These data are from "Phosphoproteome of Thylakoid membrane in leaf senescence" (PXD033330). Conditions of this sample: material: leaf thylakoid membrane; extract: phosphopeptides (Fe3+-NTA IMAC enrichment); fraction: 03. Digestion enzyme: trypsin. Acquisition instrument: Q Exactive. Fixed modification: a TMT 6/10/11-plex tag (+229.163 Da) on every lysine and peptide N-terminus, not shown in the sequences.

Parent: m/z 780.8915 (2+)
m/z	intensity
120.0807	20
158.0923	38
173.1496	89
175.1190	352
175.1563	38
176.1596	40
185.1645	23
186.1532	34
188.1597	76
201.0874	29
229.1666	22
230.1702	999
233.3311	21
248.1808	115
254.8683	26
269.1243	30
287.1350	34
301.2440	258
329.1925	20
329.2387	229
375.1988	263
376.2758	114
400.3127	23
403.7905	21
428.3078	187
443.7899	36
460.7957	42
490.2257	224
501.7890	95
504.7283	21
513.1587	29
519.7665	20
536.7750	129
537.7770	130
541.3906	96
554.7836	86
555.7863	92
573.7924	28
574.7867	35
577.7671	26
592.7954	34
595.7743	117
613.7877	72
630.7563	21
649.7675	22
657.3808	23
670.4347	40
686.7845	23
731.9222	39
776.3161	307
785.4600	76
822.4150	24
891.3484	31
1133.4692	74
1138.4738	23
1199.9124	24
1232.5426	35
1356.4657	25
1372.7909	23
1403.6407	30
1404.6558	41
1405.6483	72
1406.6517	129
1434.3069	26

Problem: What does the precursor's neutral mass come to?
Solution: Evaluating 2 × (m/z − 1.00728) gives 1559.768 Da.

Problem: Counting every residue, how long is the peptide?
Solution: 12 residues.

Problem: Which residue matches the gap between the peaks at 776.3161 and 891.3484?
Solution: Observed difference: 115.0323. Matching residue: aspartate (D). Residue mass: 115.0269.

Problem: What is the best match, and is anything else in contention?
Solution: VVLEDGNDDAER (prob. 99%)

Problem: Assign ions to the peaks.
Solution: 175.1190 [y1 +R]; 375.1988 [y3 +AE]; 490.2257 [y4 +D]; 776.3161 [y7 +GND]; 891.3484 [y8 +D]; 1133.4692 [y10 +LE]; 1232.5426 [y11 +V]; 329.2387 [b1 +V]; 428.3078 [b2 +V]; 541.3906 [b3 +L]; 670.4347 [b4 +E]; 785.4600 [b5 +D]; 158.0923 [y1-NH3]; 287.1350 [y2-NH3]; 301.2440 [a1]; 400.3127 [a2]; 201.0874 [internal-AE]; 230.1702 [cleaved tag]

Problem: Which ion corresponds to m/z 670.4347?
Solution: The ion b4 accounts for m/z 670.4347: the first 4 residues (VVLE), charge 1+.